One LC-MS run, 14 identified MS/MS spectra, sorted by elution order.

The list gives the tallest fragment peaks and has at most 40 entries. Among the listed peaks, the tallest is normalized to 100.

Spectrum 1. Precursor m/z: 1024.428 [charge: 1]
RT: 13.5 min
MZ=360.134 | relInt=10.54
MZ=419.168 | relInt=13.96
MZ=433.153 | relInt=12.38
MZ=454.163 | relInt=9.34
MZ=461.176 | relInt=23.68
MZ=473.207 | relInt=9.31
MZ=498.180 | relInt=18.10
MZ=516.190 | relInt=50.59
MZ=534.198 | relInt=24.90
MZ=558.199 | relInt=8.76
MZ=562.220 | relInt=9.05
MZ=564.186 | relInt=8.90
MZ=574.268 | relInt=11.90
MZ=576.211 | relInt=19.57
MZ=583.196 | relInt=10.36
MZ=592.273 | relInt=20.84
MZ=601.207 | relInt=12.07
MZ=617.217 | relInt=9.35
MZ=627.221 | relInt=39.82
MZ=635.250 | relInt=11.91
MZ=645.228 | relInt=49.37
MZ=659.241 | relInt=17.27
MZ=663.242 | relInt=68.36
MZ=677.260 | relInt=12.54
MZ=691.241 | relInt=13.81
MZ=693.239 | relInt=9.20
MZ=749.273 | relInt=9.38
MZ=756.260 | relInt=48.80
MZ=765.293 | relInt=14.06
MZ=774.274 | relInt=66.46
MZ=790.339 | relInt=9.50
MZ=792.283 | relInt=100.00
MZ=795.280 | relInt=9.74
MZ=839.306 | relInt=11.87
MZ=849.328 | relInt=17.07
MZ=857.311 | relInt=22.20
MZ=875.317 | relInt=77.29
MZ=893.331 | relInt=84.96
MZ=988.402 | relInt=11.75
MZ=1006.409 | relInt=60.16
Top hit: SEDTTEETL, 99%
Calculated mass: 1023.4244 Da
Matched peaks:
* 360.134 = internal TEE
* 433.153 = b4
* 516.190 = b5-H2O
* 534.198 = b5
* 574.268 = y5-H2O
* 592.273 = y5
* 635.250 = a6
* 645.228 = b6-H2O
* 663.242 = b6
* 774.274 = b7-H2O
* 790.339 = y7-H2O
* 792.283 = b7
* 875.317 = b8-H2O
* 893.331 = b8
* 1006.409 = prec-H2O

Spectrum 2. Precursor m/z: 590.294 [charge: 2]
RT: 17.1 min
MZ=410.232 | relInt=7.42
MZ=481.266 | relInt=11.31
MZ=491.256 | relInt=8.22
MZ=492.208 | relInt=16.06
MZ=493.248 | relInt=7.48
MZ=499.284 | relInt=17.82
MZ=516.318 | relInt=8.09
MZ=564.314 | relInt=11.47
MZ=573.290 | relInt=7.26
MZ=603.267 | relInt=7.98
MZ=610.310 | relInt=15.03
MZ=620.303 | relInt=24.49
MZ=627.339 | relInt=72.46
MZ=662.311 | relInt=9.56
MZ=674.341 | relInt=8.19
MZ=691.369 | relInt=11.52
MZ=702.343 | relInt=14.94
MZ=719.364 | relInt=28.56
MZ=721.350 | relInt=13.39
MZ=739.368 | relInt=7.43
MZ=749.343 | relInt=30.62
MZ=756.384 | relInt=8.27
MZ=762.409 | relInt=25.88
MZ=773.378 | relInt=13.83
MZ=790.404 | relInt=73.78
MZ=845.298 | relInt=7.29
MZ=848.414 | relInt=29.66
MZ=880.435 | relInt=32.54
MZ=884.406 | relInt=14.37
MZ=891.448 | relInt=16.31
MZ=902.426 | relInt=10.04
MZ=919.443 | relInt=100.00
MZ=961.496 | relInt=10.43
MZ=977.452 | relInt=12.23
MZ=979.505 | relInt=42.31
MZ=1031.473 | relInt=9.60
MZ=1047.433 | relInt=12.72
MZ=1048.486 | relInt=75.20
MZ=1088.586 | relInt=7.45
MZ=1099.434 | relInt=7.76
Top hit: AEVKAQYEEI, 99%
Calculated mass: 1178.5819 Da
Matched peaks:
* 491.256 = internal KAQY
* 492.208 = internal AQYE
* 499.284 = b5
* 610.310 = b6-NH3
* 627.339 = b6
* 762.409 = a7
* 773.378 = b7-NH3
* 790.404 = b7
* 880.435 = y7
* 891.448 = a8
* 902.426 = b8-NH3
* 919.443 = b8
* 961.496 = y8-H2O
* 979.505 = y8
* 1048.486 = b9

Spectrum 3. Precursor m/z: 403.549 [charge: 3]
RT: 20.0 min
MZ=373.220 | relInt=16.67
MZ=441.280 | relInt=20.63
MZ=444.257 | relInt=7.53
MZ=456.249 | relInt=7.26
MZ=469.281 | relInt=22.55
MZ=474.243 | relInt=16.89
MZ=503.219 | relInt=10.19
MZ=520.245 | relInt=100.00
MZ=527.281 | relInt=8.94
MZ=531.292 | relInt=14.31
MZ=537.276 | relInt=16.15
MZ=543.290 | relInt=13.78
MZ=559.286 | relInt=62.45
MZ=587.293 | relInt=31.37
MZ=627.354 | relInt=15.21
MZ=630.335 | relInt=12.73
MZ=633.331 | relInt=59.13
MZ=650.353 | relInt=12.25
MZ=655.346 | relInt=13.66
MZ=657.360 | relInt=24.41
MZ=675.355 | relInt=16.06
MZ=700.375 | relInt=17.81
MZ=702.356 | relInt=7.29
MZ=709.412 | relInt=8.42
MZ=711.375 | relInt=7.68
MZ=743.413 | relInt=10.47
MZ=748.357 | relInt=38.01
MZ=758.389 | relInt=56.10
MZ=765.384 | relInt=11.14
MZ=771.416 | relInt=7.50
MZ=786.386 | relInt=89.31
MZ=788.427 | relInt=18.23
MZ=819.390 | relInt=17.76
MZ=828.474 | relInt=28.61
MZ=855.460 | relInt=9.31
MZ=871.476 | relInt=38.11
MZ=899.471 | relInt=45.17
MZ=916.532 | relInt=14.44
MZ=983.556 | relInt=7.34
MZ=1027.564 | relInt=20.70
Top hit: KIMADIRAQY, 99%
Calculated mass: 1207.6383 Da
Matched peaks:
* 373.220 = b3
* 444.257 = b4
* 456.249 = internal ADIR
* 469.281 = internal IRAQ
* 520.245 = y4-NH3
* 531.292 = a5
* 537.276 = y4
* 559.286 = b5
* 633.331 = y5-NH3
* 650.353 = y5
* 655.346 = b6-NH3
* 748.357 = y6-NH3
* 765.384 = y6
* 819.390 = y7-NH3
* 828.474 = b7
* 1027.564 = b9

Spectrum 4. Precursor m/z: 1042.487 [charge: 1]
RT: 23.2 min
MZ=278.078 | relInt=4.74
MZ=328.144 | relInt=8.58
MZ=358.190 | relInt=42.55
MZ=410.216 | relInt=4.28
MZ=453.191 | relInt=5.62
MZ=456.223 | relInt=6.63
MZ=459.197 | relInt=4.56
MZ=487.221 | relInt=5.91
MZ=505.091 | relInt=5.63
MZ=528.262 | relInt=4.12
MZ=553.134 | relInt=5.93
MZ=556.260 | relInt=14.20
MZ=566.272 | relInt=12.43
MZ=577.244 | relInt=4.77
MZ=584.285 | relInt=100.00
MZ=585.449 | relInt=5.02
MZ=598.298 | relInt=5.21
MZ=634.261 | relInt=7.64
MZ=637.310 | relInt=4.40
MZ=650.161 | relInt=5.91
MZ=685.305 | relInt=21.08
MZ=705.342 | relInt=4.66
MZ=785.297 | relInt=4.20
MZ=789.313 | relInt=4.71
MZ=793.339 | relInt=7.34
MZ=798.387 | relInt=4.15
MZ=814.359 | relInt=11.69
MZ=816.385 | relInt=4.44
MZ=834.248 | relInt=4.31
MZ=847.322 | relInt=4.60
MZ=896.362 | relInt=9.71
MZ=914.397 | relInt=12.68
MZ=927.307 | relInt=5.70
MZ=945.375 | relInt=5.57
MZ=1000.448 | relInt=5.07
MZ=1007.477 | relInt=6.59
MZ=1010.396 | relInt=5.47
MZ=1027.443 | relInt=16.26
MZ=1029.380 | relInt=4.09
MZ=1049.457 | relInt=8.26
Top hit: VETEPEPEL, 99%
Calculated mass: 1041.4866 Da
Matched peaks:
* 328.144 = internal TEP
* 358.190 = y3
* 453.191 = internal EPEP
* 459.197 = b4
* 487.221 = y4
* 528.262 = a5
* 556.260 = b5
* 566.272 = y5-H2O
* 584.285 = y5
* 685.305 = b6
* 814.359 = y7

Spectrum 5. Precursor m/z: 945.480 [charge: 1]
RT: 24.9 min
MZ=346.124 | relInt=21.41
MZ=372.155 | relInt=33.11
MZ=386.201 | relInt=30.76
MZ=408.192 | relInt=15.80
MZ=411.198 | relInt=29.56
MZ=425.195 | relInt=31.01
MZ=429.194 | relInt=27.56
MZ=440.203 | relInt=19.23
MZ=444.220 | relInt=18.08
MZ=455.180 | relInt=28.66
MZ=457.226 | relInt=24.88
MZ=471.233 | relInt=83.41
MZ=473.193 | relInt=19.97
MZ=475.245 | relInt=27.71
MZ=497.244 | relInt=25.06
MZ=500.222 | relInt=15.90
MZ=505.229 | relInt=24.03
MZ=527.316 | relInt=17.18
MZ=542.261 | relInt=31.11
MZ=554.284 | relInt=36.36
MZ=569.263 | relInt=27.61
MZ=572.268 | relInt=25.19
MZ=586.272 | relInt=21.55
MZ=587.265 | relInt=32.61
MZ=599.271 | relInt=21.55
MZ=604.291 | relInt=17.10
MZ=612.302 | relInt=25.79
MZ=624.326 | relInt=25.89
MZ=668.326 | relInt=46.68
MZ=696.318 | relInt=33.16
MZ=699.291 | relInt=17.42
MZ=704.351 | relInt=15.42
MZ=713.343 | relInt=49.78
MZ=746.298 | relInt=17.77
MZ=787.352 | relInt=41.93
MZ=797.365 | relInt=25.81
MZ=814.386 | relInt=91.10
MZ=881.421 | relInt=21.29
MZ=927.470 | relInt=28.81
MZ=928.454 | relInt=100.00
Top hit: LEVEAGNTL, 99%
Calculated mass: 944.4815 Da
Matched peaks:
* 386.201 = y4-H2O
* 429.194 = internal EVEA
* 457.226 = y5-H2O
* 471.233 = b4
* 475.245 = y5
* 542.261 = b5
* 586.272 = y6-H2O
* 587.265 = y6-NH3
* 604.291 = y6
* 696.318 = b7-NH3
* 713.343 = b7
* 797.365 = b8-NH3
* 814.386 = b8
* 927.470 = prec-H2O
* 928.454 = prec-NH3

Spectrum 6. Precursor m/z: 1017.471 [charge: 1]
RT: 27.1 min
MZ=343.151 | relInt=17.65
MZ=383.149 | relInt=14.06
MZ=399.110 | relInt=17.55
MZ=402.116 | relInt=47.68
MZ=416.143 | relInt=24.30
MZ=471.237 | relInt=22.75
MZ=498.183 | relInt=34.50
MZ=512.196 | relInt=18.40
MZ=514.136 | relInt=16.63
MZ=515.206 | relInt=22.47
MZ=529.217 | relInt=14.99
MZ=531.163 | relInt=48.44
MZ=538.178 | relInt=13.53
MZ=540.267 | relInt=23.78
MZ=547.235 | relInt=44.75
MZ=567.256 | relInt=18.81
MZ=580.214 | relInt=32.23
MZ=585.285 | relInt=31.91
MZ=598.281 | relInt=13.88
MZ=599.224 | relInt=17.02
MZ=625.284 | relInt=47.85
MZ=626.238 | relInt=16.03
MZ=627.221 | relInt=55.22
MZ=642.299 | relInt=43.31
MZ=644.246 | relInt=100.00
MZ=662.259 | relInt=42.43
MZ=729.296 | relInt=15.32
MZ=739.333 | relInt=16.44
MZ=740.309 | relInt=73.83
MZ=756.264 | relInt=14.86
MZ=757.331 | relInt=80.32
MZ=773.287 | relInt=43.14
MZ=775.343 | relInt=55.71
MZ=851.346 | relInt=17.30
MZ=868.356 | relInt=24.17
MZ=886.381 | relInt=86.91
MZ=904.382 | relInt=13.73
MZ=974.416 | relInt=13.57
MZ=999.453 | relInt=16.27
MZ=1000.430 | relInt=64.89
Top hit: IEIDNGDEL, 99%
Calculated mass: 1016.4662 Da
Matched peaks:
* 416.143 = internal NGDE
* 471.237 = b4
* 529.217 = y5-H2O
* 547.235 = y5
* 585.285 = b5
* 625.284 = b6-NH3
* 642.299 = b6
* 644.246 = y6-H2O
* 662.259 = y6
* 739.333 = b7-H2O
* 740.309 = b7-NH3
* 757.331 = b7
* 775.343 = y7
* 868.356 = b8-H2O
* 886.381 = b8
* 904.382 = y8
* 999.453 = prec-H2O
* 1000.430 = prec-NH3

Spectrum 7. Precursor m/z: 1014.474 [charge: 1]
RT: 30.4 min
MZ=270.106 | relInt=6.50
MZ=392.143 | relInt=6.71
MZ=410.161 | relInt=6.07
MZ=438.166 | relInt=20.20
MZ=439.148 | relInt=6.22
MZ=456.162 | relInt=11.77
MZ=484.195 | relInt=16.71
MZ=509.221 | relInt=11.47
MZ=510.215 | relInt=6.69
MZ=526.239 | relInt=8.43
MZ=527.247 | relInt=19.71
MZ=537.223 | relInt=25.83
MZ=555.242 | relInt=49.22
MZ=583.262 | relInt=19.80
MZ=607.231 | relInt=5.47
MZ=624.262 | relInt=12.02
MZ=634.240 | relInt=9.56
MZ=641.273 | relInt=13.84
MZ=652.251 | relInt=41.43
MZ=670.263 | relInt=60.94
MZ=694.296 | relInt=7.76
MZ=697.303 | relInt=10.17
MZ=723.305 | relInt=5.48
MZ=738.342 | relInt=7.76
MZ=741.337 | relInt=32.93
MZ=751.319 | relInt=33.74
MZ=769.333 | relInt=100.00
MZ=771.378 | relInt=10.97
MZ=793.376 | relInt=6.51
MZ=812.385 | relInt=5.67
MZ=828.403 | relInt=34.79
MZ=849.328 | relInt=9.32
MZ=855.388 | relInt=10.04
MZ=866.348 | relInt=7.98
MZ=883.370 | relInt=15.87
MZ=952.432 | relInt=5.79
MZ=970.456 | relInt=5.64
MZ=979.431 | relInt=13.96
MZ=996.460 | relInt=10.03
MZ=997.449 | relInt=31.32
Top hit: GEGPDVDVNL, 99%
Calculated mass: 1013.4666 Da
Matched peaks:
* 270.106 = internal GPD
* 438.166 = b5-H2O
* 456.162 = b5
* 526.239 = internal PDVDV
* 527.247 = a6
* 537.223 = b6-H2O
* 555.242 = b6
* 652.251 = b7-H2O
* 670.263 = b7
* 741.337 = a8
* 751.319 = b8-H2O
* 769.333 = b8
* 771.378 = y7
* 828.403 = y8
* 855.388 = a9
* 866.348 = b9-NH3
* 883.370 = b9
* 996.460 = prec-H2O
* 997.449 = prec-NH3

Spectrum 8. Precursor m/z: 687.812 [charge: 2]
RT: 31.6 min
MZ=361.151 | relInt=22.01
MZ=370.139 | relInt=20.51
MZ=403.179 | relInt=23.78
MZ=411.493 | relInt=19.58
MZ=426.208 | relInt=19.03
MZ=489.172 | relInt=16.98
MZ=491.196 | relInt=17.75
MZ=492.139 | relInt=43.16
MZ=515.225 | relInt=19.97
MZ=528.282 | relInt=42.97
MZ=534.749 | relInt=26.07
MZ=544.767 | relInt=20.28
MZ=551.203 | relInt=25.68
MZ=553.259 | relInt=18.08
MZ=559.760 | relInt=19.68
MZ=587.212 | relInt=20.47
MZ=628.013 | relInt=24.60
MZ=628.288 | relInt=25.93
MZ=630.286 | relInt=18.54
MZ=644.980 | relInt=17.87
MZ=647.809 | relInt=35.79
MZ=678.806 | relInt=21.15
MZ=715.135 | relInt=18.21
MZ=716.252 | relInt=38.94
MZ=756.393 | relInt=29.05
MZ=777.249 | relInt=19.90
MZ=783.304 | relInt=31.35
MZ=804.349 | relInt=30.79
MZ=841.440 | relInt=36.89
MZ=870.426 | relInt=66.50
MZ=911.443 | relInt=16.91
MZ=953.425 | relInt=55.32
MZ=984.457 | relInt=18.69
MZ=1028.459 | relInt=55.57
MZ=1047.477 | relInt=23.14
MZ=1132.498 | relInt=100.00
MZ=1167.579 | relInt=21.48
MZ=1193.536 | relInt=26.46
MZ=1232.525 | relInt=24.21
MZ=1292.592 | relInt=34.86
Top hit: EIDM[Oxidation]NDIKAFY, 99%
Calculated mass: 1373.6173 Da
Matched peaks:
* 492.139 = internal DM[Oxidation]ND
* 528.282 = y4
* 678.806 = prec-H2O++
* 716.252 = b6-H2O
* 756.393 = y6
* 911.443 = b8-CH4SO
* 1132.498 = y9

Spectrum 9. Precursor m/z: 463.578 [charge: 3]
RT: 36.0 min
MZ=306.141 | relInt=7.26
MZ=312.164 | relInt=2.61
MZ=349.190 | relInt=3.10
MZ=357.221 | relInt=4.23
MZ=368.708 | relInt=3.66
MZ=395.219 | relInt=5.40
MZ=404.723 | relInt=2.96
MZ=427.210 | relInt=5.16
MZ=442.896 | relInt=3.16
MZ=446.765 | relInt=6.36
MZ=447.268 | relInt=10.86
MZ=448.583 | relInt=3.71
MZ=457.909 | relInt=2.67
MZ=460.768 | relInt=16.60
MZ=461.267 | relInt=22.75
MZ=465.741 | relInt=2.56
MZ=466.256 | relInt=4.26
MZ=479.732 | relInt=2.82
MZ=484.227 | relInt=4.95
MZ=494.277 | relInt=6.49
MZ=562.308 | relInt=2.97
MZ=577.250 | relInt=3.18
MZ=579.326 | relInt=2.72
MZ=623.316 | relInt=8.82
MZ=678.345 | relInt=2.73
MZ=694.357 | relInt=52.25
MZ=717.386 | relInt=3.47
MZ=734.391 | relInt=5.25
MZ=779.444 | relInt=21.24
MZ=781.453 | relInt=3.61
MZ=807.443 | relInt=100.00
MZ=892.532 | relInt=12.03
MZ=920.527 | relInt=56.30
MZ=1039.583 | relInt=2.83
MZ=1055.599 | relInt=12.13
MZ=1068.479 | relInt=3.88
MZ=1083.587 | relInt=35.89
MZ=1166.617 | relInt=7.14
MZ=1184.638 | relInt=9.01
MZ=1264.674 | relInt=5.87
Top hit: TVRHEALLYTW, 99%
Calculated mass: 1387.7248 Da
Matched peaks:
* 306.141 = y2
* 312.164 = b5++
* 357.221 = b3
* 395.219 = b7-H2O++
* 457.909 = prec-NH3+++
* 460.768 = b8++
* 461.267 = internal ALLY
* 494.277 = b4
* 623.316 = b5
* 694.357 = b6
* 779.444 = a7
* 807.443 = b7
* 892.532 = a8
* 920.527 = b8
* 1055.599 = a9
* 1083.587 = b9
* 1166.617 = b10-H2O
* 1184.638 = b10

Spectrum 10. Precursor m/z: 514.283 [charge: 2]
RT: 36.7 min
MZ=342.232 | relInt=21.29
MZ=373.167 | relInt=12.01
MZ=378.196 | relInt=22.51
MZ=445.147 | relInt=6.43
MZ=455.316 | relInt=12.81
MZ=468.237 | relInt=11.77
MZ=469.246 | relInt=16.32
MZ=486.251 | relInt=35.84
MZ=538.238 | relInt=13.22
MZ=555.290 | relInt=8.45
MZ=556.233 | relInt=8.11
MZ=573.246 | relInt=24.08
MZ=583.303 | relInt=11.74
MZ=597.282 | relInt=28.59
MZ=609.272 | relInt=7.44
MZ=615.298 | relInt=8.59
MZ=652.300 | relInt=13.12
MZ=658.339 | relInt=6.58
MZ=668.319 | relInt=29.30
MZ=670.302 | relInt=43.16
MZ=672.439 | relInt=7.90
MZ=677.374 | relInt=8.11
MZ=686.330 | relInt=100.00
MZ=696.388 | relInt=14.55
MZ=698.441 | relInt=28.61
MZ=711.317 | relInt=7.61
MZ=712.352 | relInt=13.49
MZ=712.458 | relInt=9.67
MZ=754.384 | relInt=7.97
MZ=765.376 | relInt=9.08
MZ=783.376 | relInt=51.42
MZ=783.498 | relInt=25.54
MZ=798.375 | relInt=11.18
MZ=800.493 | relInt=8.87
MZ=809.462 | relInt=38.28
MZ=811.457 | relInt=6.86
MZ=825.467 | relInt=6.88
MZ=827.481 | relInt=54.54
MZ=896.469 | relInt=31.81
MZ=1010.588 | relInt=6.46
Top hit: AEEDKIPLL, 99%
Calculated mass: 1026.5597 Da
Matched peaks:
* 342.232 = y3
* 373.167 = internal EDK
* 445.147 = b4
* 455.316 = y4
* 486.251 = internal EDKI
* 556.233 = b5-NH3
* 573.246 = b5
* 658.339 = a6
* 668.319 = b6-H2O
* 686.330 = b6
* 698.441 = y6
* 765.376 = b7-H2O
* 783.376 = b7
* 809.462 = y7-H2O
* 827.481 = y7
* 896.469 = b8

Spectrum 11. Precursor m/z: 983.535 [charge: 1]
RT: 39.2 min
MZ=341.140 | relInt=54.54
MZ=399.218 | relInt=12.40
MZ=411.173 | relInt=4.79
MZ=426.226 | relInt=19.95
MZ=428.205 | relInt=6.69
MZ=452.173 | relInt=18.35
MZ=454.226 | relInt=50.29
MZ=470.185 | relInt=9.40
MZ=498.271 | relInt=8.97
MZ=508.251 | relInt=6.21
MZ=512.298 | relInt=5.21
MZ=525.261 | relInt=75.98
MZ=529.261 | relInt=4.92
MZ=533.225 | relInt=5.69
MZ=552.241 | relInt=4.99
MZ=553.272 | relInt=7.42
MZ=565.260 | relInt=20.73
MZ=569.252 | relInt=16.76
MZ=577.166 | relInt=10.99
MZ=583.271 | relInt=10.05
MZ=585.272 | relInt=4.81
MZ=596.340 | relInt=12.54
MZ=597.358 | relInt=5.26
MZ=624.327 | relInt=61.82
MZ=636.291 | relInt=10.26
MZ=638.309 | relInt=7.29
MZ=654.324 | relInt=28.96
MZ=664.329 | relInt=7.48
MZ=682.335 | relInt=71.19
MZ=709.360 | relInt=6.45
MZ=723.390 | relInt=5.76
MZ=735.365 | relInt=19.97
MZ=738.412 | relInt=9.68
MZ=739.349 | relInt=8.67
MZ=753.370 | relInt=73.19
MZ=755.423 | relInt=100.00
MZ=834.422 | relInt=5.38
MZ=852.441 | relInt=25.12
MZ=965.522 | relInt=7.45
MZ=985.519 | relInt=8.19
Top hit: VEPQDIAVL, 99%
Calculated mass: 982.5335 Da
Matched peaks:
* 341.140 = internal PQD
* 399.218 = internal DIAV
* 426.226 = a4
* 428.205 = internal QDIA
* 454.226 = b4
* 470.185 = internal EPQD
* 525.261 = internal PQDIA
* 569.252 = b5
* 624.327 = internal PQDIAV
* 664.329 = b6-H2O
* 682.335 = b6
* 735.365 = b7-H2O
* 753.370 = b7
* 755.423 = y7
* 834.422 = b8-H2O
* 852.441 = b8
* 965.522 = prec-H2O

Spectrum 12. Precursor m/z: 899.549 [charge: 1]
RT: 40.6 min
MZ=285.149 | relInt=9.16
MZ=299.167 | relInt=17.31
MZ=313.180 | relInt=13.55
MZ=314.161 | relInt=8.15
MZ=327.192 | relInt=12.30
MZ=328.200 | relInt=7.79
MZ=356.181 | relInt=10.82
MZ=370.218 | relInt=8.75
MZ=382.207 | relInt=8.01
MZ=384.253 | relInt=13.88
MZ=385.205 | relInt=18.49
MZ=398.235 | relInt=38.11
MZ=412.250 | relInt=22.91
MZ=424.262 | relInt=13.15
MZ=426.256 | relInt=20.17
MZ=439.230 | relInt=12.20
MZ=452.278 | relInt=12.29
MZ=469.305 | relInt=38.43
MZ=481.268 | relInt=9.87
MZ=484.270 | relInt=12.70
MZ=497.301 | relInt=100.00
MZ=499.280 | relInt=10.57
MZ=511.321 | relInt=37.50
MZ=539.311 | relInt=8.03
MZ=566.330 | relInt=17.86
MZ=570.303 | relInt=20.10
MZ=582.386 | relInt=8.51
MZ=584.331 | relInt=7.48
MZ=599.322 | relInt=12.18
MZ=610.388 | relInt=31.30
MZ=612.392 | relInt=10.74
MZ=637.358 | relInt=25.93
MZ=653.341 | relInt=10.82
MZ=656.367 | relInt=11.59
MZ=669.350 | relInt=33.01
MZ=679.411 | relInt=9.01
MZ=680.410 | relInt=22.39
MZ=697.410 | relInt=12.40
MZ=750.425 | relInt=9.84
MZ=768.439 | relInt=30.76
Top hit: VVVQAISAL, 85%; LAQISALAL, 10%
The fragments do not clearly separate these candidates.
Calculated mass: 898.5488 Da
Matched peaks (best match):
* 299.167 = internal VQA
* 313.180 = internal QAI
* 327.192 = internal VVQ
* 398.235 = internal VVQA
* 412.250 = internal VQAI
* 426.256 = b4
* 469.305 = a5
* 497.301 = b5
* 582.386 = a6
* 584.331 = y6-H2O
* 610.388 = b6
* 679.411 = b7-H2O
* 680.410 = b7-NH3
* 697.410 = b7
* 750.425 = b8-H2O
* 768.439 = b8

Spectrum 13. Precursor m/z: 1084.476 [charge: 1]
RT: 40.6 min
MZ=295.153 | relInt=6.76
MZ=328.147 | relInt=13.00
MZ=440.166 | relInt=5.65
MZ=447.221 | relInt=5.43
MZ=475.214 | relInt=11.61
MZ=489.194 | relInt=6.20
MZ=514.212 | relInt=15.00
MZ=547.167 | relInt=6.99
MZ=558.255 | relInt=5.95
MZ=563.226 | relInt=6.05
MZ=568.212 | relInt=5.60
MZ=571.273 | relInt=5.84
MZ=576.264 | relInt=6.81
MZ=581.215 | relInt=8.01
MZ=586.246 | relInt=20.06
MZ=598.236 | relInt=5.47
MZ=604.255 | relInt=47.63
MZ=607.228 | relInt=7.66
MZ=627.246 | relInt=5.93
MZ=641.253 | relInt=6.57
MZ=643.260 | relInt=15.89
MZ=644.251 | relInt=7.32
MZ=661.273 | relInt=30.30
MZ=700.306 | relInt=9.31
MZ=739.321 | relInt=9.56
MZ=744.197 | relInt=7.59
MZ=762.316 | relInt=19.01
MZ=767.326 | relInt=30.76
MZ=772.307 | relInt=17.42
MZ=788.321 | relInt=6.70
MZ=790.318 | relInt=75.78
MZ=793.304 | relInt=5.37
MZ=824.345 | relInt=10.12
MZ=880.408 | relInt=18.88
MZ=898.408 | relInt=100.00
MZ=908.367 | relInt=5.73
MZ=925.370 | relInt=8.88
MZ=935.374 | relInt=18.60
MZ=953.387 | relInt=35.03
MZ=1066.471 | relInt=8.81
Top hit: GEPTEFEYL, 99%
Calculated mass: 1083.4761 Da
Matched peaks:
* 295.153 = y2
* 328.147 = internal EPT
* 475.214 = internal PTEF
* 514.212 = b5
* 571.273 = y4
* 604.255 = internal PTEFE
* 643.260 = b6-H2O
* 661.273 = b6
* 700.306 = y5
* 762.316 = a7
* 767.326 = internal PTEFEY
* 772.307 = b7-H2O
* 790.318 = b7
* 880.408 = y7-H2O
* 898.408 = y7
* 935.374 = b8-H2O
* 953.387 = b8
* 1066.471 = prec-H2O

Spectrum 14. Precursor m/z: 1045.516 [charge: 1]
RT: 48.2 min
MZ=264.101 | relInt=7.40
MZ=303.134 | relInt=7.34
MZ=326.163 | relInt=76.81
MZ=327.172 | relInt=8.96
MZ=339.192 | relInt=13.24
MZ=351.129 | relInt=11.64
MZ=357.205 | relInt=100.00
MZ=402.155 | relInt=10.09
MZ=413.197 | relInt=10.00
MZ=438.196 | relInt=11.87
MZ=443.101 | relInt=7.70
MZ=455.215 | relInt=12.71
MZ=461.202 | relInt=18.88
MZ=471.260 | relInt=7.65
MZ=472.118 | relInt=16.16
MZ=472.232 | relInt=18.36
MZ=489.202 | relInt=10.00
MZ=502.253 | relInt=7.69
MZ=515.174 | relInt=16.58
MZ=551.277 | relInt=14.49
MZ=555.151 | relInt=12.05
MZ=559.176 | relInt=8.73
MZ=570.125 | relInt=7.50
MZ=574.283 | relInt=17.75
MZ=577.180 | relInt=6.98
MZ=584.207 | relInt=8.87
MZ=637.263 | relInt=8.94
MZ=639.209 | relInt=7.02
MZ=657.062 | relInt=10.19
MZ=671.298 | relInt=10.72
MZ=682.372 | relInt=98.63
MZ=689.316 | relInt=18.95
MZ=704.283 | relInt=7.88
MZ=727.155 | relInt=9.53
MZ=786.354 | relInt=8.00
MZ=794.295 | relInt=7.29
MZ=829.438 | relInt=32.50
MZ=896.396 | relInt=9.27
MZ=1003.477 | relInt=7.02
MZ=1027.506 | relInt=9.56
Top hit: SEFPLDPQL, 99%
Calculated mass: 1044.5128 Da
Matched peaks:
* 326.163 = internal PLD
* 327.172 = internal PLD M+1
* 357.205 = y3
* 455.215 = y4-NH3
* 461.202 = b4
* 472.232 = y4
* 551.277 = internal PLDPQ
* 574.283 = b5
* 671.298 = b6-H2O
* 682.372 = y6
* 689.316 = b6
* 786.354 = b7
* 829.438 = y7
* 896.396 = b8-H2O
* 1027.506 = prec-H2O

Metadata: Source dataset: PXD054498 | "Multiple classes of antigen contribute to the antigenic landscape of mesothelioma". The sample derives from Homo sapiens. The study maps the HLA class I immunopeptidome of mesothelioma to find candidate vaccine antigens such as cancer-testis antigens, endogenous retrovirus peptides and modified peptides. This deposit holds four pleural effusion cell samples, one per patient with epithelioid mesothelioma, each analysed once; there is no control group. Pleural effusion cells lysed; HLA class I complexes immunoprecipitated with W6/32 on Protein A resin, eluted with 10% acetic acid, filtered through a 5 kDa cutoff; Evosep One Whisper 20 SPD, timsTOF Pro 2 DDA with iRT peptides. The sample: material: pleural effusion cells; clinical group: epithelioid malignant pleural mesothelioma; extract: HLA class I peptides (W6/32 immunoprecipitation). The peptides were measured without protease digestion. The instrument in this experiment was Bruker Daltonics timsTOF series.